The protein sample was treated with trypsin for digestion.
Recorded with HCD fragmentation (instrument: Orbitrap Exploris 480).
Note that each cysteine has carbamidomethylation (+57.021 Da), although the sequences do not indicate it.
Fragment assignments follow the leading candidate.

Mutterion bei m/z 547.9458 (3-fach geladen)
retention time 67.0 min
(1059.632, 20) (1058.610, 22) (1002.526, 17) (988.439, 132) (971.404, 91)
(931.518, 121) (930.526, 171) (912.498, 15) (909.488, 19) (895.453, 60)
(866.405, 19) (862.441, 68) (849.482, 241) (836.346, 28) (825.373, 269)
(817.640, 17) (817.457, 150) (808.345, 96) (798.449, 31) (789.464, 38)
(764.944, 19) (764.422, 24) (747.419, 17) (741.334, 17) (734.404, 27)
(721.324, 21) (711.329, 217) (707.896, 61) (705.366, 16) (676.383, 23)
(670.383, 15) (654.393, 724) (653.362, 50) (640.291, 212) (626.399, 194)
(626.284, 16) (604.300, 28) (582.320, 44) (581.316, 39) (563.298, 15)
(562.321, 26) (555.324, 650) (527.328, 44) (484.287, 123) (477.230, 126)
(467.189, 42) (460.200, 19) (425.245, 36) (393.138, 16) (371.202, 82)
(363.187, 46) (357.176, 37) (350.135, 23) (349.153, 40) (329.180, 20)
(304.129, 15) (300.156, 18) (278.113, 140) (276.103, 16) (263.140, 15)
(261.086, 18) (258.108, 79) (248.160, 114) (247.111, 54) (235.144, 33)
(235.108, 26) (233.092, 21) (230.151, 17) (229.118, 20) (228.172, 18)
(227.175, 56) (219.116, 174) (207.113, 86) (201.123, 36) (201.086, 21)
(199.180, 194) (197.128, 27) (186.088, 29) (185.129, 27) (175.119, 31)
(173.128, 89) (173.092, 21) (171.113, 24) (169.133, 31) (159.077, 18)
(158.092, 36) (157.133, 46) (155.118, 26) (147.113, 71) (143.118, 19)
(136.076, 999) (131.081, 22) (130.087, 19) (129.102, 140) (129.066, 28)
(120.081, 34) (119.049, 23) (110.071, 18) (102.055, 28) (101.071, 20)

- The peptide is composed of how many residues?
  Length: 14 residues.

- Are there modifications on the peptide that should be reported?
  The answer is no.

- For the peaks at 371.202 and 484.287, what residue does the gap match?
  Observed difference: 113.085. Matching residue: leucine or isoleucine (L/I). Residue mass: 113.084.

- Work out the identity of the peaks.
  y1-H2O (129.102); y1-NH3 (130.087); Imm-Y (136.076); int AV-CO (143.118); y1 (147.113); int LA-CO (157.133); int NA-CO (158.092); int AV (171.113); y3-H2O++ (173.092); int LA (185.129); int NA (186.088); int DL-CO (201.123); int DL (229.118); y2-H2O (230.151); int VY-CO (235.144); y2 (248.160); int VY (263.140); int YN (278.113); int DLA (300.156); int YNA (349.153); y3 (363.187); b3 (371.202); int YND (393.138); y4-NH3 (460.200); y4 (477.230); b4 (484.287); a5 (527.328); b5 (555.324); a6 (626.399); y5 (640.291); b6 (654.393); y6 (711.329); a7 (789.464); y7-NH3 (808.345); b7 (817.457); y7 (825.373); y8-NH3 (971.404); y8 (988.439); b9 (1002.526)

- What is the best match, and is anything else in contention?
  RVDLAVYNAYNDTK
Probability: 99%
Runners-up: -
Likely also present: AYDALM(+15.99)QIR (2+, m/z 548.78): y1 (175.119); b2 (235.108); b3 (350.135); y4 (563.298); y5 (676.383); y6 (747.419); y7 (862.441)